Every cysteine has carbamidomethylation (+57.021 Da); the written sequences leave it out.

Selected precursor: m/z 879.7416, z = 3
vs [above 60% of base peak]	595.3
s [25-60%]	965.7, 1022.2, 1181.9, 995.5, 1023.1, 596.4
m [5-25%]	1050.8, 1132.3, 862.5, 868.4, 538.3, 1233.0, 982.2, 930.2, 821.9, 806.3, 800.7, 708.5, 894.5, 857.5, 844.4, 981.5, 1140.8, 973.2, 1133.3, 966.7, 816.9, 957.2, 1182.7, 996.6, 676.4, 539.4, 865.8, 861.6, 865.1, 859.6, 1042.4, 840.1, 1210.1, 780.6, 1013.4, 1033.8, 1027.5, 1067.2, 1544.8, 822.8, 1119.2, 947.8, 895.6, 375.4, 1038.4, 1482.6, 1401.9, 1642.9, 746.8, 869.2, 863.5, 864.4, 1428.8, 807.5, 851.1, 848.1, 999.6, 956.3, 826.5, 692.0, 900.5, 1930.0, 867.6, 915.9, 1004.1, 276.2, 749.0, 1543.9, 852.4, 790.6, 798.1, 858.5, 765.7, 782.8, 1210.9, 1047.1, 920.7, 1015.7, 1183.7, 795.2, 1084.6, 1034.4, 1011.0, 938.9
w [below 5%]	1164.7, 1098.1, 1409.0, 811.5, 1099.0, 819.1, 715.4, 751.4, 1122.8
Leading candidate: ASTVDAMGFFNDATDVTDALGYVTR - near certain, 99%
Mods: none
Monoisotopic mass: 2636.2064 Da
Precursor error: -1.3 ppm
Matched intensity: 45%
Observed mass: 2636.203 Da
What each peak is: y5 595.3, b19++ 965.7, b20++ 1022.2, b23++ 1181.9, y9 995.5, y5 13C 596.4, b21++ 1050.8, b22++ 1132.3, y4 538.3, b18++ 930.2, b16++ 821.9, y15++ 806.3, y6 708.5, y8 894.5, y18++ 981.5, y9 13C 996.6, b7 676.4, y4 13C 539.4, b10 1027.5, y8 13C 895.6, y2 276.2, y14++ 749.0, a9 852.4, y19++ 1047.1

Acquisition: Derived from Sus scrofa domesticus. Sample conditions: material: decellularized breast fatty tissue extracellular matrix. Cleavage enzyme: trypsin. Instrument | LTQ Orbitrap Elite. MS2 resolution: low (0.5 m/z tolerance).